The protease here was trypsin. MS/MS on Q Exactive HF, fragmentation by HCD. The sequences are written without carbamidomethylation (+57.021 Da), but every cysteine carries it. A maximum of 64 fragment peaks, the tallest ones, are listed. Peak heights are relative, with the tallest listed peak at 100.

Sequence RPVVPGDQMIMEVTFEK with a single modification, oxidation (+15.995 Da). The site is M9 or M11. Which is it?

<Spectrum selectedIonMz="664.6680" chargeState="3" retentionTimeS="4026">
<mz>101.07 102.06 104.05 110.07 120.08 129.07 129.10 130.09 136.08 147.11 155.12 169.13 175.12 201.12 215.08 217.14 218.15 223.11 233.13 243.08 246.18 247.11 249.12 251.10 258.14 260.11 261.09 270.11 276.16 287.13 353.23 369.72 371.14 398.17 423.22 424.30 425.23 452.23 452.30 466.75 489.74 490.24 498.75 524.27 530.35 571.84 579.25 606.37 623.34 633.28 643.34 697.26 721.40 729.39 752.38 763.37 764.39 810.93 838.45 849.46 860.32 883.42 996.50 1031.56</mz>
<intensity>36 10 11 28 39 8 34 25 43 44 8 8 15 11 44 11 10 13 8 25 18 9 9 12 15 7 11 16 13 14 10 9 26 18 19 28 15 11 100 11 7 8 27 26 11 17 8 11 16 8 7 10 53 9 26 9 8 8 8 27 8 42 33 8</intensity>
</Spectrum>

Putting the modification on M9 matches b9^2+ at 498.75, y7 at 883.42 and b9 at 996.50; putting it on M11 does not. M9 is the modified position, so the peptide reads RPVVPGDQM(+15.99)IMEVTFEK.

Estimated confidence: confident, 99%
Interpreted peaks: 452.30 b4; 721.40 b7; 147.11 y1; 883.42 y7; 120.08 immonium F; 101.07 immonium Q; 129.10 y1-18; 996.50 b9; 849.46 b8; 498.75 b9^2+; 524.27 y4; 752.38 y6; 130.09 y1-17; 243.08 int ME-18; 423.22 y3; 398.17 int PGDQ; 270.11 int PGD; 623.34 y5; 258.14 y2-18; 425.23 b8^2+; 276.16 y2; 201.12 int VT; 606.37 b6; 104.05 immonium M; 261.09 int ME; 102.06 immonium E; 353.23 b3; 249.12 int TF; 490.24 b9-17^2+; 643.34 parent-64^3+; 489.74 b9-18^2+